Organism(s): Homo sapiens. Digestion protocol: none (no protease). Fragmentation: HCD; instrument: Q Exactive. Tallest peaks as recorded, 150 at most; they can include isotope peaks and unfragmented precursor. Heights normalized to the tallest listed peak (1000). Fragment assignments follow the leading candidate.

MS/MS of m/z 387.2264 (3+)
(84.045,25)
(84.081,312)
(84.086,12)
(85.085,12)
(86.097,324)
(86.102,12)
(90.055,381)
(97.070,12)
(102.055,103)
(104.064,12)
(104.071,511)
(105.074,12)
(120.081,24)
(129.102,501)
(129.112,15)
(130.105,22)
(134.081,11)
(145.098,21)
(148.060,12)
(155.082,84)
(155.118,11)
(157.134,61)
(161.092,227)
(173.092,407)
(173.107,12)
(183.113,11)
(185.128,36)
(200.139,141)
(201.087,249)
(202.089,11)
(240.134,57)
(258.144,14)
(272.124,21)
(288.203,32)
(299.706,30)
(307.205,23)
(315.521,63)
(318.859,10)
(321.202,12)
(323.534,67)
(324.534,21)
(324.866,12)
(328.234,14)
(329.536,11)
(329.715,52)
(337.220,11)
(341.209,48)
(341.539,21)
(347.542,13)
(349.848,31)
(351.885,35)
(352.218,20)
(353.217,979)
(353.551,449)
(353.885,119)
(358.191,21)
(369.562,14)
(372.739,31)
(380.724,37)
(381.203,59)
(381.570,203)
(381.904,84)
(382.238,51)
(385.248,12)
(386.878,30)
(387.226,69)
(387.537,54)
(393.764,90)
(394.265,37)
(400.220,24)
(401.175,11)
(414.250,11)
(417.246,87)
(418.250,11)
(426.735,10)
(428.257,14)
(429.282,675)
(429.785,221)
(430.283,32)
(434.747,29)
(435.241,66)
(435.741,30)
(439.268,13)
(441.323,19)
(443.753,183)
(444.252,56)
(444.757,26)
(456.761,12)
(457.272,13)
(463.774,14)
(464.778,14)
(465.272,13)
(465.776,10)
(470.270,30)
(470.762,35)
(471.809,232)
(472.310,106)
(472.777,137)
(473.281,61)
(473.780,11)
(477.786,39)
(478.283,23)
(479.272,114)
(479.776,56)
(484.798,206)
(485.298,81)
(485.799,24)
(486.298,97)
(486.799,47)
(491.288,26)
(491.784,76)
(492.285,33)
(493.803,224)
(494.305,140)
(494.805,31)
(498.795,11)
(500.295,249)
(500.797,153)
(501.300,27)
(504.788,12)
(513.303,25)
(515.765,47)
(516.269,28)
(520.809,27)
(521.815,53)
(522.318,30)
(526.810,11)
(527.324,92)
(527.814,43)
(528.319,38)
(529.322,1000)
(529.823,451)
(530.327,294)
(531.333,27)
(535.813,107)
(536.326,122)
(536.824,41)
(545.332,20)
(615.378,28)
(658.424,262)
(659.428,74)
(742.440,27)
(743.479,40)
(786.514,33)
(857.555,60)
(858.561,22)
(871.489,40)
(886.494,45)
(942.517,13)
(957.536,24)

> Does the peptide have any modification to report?
No, nothing to report.

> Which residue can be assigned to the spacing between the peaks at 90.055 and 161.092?
The peaks are 71.037 apart, matching alanine (A) with residue mass 71.037.

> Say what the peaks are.
- 84.045: immonium E-H2O
- 84.081: immonium K-NH3
- 85.085: immonium K-NH3 13C
- 86.097: immonium L/I
- 90.055: y1
- 102.055: immonium E
- 161.092: y2
- 240.134: b2-H2O
- 258.144: b2
- 387.226: parent^3
- 429.282: a4
- 430.283: a4 13C
- 434.747: b8-H2O^2
- 435.241: b8-NH3^2
- 435.741: b8-NH3^2 13C
- 439.268: b4-H2O
- 443.753: b8^2
- 444.252: b8^2 13C
- 444.757: b8^2 13C2
- 457.272: b4
- 491.288: b9-H2O^2
- 491.784: b9-NH3^2
- 492.285: b9-NH3^2 13C
- 500.295: b9^2
- 500.797: b9^2 13C
- 501.300: b9^2 13C2
- 526.810: b10-H2O^2
- 535.813: b10^2
- 886.494: b8

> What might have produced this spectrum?
KEKAKETALAA
P(correct): 0.99
Other possibilities: none

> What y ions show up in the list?
y1 and y2.

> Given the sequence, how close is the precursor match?
That is an error of -3.0 ppm, since the calculated m/z is 387.2276.